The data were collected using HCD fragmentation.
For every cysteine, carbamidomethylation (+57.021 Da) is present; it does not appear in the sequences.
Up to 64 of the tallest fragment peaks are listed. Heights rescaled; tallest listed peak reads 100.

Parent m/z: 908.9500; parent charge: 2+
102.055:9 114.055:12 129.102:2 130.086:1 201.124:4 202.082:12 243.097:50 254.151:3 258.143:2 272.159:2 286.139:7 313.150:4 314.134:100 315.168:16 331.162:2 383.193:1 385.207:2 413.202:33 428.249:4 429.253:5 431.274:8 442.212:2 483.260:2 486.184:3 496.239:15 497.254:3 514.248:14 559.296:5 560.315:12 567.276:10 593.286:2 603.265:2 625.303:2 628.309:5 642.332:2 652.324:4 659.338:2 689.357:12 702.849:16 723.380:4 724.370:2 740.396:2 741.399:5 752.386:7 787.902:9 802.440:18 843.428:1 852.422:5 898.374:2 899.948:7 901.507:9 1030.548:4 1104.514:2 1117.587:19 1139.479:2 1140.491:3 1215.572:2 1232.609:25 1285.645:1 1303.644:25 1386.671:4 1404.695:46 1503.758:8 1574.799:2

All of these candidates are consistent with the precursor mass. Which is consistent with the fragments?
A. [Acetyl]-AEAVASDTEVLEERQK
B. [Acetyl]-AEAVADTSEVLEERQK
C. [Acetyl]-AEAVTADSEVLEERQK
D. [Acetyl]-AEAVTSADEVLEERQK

Answer C: [Acetyl]-AEAVTADSEVLEERQK.

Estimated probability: 0.99
Fragment annotation:
y3+ 431.27
y4+ 560.32
y5+ 689.36
y6+ 802.44
y7+ 901.51
y8+ 1030.55
y9+ 1117.59
y9++ 559.30
y10+ 1232.61
y11+ 1303.64
y11++ 652.32
y12+ 1404.70
y12++ 702.85
y13+ 1503.76
y13++ 752.39
y14+ 1574.80
y14++ 787.90
y15++ 852.42
b1+ 114.06
b2+ 243.10
b3+ 314.13
b4+ 413.20
b5+ 514.25
y1-H2O+ 129.10
y1-NH3+ 130.09
y2-NH3+ 258.14
y10-NH3+ 1215.57
y11-H2O+ 1285.65
y12-H2O+ 1386.67
y15-H2O++ 843.43
b5-H2O+ 496.24
b6-H2O+ 567.28
b9-H2O+ 898.37
a3+ 286.14
a4+ 385.21
prec-H2O++ 899.95
internal VT 201.12
internal AVT-H2O 254.15
internal AVT 272.16
E immonium 102.06